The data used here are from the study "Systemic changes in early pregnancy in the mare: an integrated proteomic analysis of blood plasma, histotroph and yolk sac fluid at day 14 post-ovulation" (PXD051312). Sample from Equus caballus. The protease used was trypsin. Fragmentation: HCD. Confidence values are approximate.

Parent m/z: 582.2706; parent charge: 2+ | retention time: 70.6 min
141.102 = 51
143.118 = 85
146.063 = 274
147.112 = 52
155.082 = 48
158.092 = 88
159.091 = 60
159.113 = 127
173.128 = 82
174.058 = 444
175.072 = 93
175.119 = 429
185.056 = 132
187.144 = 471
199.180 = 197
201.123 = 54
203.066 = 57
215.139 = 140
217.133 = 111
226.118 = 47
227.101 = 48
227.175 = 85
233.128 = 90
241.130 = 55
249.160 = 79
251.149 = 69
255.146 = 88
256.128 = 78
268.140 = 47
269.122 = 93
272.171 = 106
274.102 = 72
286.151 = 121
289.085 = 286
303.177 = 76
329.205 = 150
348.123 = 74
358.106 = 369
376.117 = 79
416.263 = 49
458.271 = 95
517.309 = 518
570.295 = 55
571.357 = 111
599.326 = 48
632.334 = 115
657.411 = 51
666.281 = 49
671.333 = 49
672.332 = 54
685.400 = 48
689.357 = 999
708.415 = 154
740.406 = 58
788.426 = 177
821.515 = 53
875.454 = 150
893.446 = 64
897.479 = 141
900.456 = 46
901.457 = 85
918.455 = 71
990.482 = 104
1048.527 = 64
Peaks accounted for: y1 (175.119) | y2 (303.177) | y3 (416.263) | y4 (517.309) | y5 (632.334) | y6 (689.357) | y7 (788.426) | y8 (875.454) | y9 (990.482) | b1 (174.058) | b2 (289.085) | b3 (376.117) | y1-NH3 (158.092) | y2-NH3 (286.151) | y6-NH3 (672.332) | b3-H2O (358.106) | a1 (146.063) | a3 (348.123) | int DS-CO (175.072) | int DS-H2O (185.056) | int TL-CO (187.144) | int DS (203.066) | int TL (215.139) | int GDT (274.102)
Best hit: (+42.01)-MDSVGDTLQR
Confidence: near certain, 99%
Modifications: acetylation on the N-terminus
Formula: C46H78N14O19S
Theoretical neutral mass: 1162.5288 Da
Species: Equus caballus
Residues whose order the peaks leave open: none